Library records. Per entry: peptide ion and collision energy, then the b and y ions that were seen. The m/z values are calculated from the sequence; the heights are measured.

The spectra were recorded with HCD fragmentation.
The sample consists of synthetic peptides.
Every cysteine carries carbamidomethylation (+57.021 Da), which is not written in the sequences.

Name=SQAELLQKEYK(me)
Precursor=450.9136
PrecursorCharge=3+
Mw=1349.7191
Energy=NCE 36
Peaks
[161.13,26] y1,
[216.10,33] b2,
[287.14,4] b3,
[291.17,2] y4(2+),
[324.19,100] y2,
[355.20,3] y5(2+),
[411.74,16] y6(2+),
[416.18,2] b4,
[453.23,31] y3,
[468.28,19] y7(2+),
[532.80,6] y8(2+),
[568.32,10] y9(2+),
[581.33,53] y4,
[709.39,58] y5,
[822.47,58] y6,
[935.56,25] y7,
[1064.60,4] y8
//

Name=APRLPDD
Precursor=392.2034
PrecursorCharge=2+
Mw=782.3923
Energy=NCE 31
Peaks
[134.04,66] y1,
[169.10,9] b2,
[219.64,6] b4(2+),
[249.07,8] y2,
[268.17,12] b5(2+),
[325.20,64] b3,
[325.68,9] b6(2+),
[346.12,37] y3,
[356.68,34] y6(2+),
[438.28,91] b4,
[459.21,8] y4,
[615.31,46] y5,
[650.36,60] b6,
[712.36,100] y6
//

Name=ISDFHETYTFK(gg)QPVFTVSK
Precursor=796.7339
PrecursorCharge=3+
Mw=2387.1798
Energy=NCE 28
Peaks
[147.11,8] y1,
[201.12,9] b2,
[234.14,19] y2,
[316.15,5] b3,
[333.21,4] y3,
[389.23,6] y7(2+),
[434.26,12] y4,
[463.22,3] b4,
[574.33,5] y9(2+),
[581.33,15] y5,
[600.28,9] b5,
[647.86,4] y10(2+),
[680.40,8] y6,
[729.32,13] b6,
[742.35,8] b11(2+),
[777.45,100] y7,
[806.38,6] b12(2+),
[830.37,8] b7,
[905.51,16] y8,
[993.43,12] b8,
[1094.48,12] b9,
[1147.65,6] y9,
[1241.55,12] b10,
[1294.72,3] y10
//

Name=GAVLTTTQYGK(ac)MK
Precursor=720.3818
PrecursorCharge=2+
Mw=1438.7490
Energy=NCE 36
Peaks
[129.07,6] b2,
[147.11,7] y1,
[228.13,100] b3,
[278.15,17] y2,
[341.22,7] b4,
[442.27,5] b5,
[448.26,20] y3,
[505.28,57] y4,
[668.34,57] y5,
[796.40,20] y6,
[897.45,33] y7,
[998.50,41] y8,
[1099.55,51] y9,
[1212.63,15] y10
//

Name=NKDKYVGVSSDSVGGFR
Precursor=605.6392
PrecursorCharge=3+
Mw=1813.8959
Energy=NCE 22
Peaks
[175.12,8] y1,
[374.70,5] b6(2+),
[379.21,12] y3,
[403.21,11] b7(2+),
[412.70,5] y8(2+),
[436.23,91] y4,
[452.75,35] b8(2+),
[456.21,19] y9(2+),
[486.27,4] b4,
[496.26,27] b9(2+),
[505.75,6] y10(2+),
[534.26,11] y11(2+),
[535.30,33] y5,
[597.29,39] b11(2+),
[622.33,46] y6,
[640.81,22] b12(2+),
[649.33,15] b5,
[690.34,18] b13(2+),
[718.85,5] b14(2+),
[737.36,49] y7,
[748.40,36] b6,
[786.89,7] y15(2+),
[805.42,41] b7,
[824.39,60] y8,
[850.93,6] y16(2+),
[904.49,47] b8,
[911.42,100] y9,
[991.52,11] b9,
[1067.51,17] y11
//

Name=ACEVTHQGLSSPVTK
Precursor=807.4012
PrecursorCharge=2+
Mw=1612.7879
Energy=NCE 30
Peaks
[147.11,20] y1,
[232.08,41] b2,
[248.16,100] y2,
[361.12,67] b3,
[444.28,73] y4,
[531.31,32] y5,
[618.35,27] y6,
[627.35,21] y12(2+),
[691.87,21] y13(2+),
[698.29,24] b6,
[771.88,28] y14(2+),
[788.45,68] y8,
[826.35,25] b7,
[916.51,31] y9,
[996.46,31] b9,
[1053.57,53] y10,
[1154.62,63] y11,
[1170.52,35] b11,
[1366.64,31] b13,
[1382.73,27] y13
//

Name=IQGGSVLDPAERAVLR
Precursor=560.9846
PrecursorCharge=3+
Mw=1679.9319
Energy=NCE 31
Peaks
[175.12,5] y1,
[242.15,10] b2,
[299.17,2] b3,
[456.27,82] y8(2+),
[513.79,3] y9(2+),
[570.33,10] y10(2+),
[619.86,5] y11(2+),
[663.38,3] y12(2+),
[691.89,7] y13(2+),
[720.40,100] y14(2+),
[784.43,11] y15(2+)
//

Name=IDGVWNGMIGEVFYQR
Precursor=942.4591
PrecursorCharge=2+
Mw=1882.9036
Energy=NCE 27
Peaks
[175.12,15] y1,
[229.12,8] b2,
[286.14,27] b3,
[303.18,8] y2,
[385.21,8] b4,
[466.24,19] y3,
[571.29,4] b5,
[613.31,27] y4,
[685.33,4] b6,
[712.38,23] y5,
[742.35,8] b7,
[750.36,15] y12(2+),
[841.42,8] y6,
[898.44,100] y7,
[1011.53,58] y8,
[1142.57,8] y9,
[1199.59,65] y10,
[1313.63,73] y11,
[1499.71,62] y12
//